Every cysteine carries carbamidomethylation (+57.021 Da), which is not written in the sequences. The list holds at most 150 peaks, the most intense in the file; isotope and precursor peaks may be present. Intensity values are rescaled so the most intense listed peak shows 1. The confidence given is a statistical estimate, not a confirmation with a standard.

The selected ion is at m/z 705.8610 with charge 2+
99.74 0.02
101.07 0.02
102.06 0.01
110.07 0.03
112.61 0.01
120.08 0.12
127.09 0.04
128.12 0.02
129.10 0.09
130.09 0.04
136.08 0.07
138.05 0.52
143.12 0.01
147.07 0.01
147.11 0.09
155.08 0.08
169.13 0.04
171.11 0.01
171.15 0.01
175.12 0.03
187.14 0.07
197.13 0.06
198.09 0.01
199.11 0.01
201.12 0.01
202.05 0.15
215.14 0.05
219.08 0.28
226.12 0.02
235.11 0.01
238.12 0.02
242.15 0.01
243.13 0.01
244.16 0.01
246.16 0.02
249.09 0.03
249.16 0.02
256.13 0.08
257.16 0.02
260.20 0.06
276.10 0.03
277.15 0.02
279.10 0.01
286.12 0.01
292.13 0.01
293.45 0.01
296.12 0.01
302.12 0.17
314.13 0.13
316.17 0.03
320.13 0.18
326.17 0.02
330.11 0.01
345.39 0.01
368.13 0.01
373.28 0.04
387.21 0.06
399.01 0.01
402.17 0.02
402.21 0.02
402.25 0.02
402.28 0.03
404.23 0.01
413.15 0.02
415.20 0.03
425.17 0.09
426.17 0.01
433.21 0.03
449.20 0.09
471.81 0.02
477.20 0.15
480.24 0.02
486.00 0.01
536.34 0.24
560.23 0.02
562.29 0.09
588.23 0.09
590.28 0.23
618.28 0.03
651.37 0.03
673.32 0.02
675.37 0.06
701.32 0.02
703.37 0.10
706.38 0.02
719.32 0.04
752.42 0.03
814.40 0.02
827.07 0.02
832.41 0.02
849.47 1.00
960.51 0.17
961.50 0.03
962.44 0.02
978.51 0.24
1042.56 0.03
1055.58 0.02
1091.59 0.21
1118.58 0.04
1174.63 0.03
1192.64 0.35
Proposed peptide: AM(ox)TLEPTDYLLK (confidence 99%)
PTMs: oxidation on M2
Theoretical neutral mass: 1409.7112 Da
Mass error: -2.7 ppm
Backbone bonds with an ion: 10 of 11
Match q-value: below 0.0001
Order taken from the database: A1-M2
Peak annotations:
102.06 → immonium E
129.10 → y1-H2O
130.09 → y1-NH3
136.08 → immonium Y
147.11 → y1
155.08 → b2-CH4SO
171.11 → PT-CO internal
187.14 → TL-CO internal
197.13 → TL-H2O internal
199.11 → PT internal
215.14 → TL internal
219.08 → b2
243.13 → LE internal
249.09 → M(ox)T internal
249.16 → YL-CO internal
256.13 → b3-CH4SO
260.20 → y2
277.15 → YL internal
279.10 → DY internal
292.13 → a3
296.12 → PTD-H2O internal
302.12 → b3-H2O
314.13 → PTD internal
320.13 → b3
373.28 → y3
415.20 → b4-H2O
433.21 → b4
477.20 → PTDY internal
536.34 → y4
590.28 → PTDYL internal
651.37 → y5
703.37 → PTDYLL internal
752.42 → y6
849.47 → y7
960.51 → y8-H2O
978.51 → y8
1091.59 → y9
1174.63 → y10-H2O
1192.64 → y10

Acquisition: In terms of species, the sample is from Schistosoma mansoni. Sample conditions: material: esophageal fragment of adult worm; time: adult, 45 days after mouse infection. Protease for the digest: trypsin. Source instrument: Q Exactive HF.